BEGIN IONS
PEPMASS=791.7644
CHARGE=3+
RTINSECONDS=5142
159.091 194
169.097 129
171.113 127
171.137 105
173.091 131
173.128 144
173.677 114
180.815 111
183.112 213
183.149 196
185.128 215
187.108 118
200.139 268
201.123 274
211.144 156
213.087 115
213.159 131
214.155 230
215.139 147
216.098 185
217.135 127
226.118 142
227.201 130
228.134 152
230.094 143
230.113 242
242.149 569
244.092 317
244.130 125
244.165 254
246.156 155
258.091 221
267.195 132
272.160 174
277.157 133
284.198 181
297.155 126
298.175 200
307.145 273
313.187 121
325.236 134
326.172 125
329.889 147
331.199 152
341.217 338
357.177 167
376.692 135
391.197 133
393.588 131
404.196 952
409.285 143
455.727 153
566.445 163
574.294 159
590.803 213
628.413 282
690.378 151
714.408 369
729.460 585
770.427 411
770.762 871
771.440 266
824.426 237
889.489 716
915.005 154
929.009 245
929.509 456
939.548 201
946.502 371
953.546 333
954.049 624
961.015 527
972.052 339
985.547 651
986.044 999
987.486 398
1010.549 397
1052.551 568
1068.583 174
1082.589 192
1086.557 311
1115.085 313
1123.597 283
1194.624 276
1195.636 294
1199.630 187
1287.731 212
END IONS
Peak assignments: 307.15 is y2 +C[Carbamidomethyl]K; 404.20 is y3 +P; 1287.73 is y10; 824.43 is b7; 987.49 is b8 +Y; 1086.56 is b9 +V; 1199.63 is b10 +L; 929.01 is b15^2; 985.55 is b16^2 +L; 213.09 is a2; 770.43 is precursor-64^3; 770.76 is precursor-64^3 iso1; 929.51 is b15^2 iso1; 986.04 is b16^2 iso1
Putative peptide: [Gln->pyro-Glu]-QETRVLNYVLM[Oxidation]QLRLLPC[Carbamidomethyl]K
Confidence: 0.90
Mods: cyclisation to pyroglutamate on the N-terminus, oxidation on M11 and carbamidomethylation on C18
Cleavages seen: 7 of 18
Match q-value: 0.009
Order not shown by the fragments: Q1-N7, M11-L15, C18-K19

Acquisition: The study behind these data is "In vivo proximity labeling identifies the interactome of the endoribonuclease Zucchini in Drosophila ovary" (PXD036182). Sample origin: Drosophila melanogaster. Conditions of this sample: material: ovary; genotype: transgenic Zucchini-TurboID; treatment: bait: Zucchini-TurboID; extract: streptavidin-enriched biotinylated peptides. Protein cleavage by trypsin. Setup: Orbitrap Eclipse, HCD.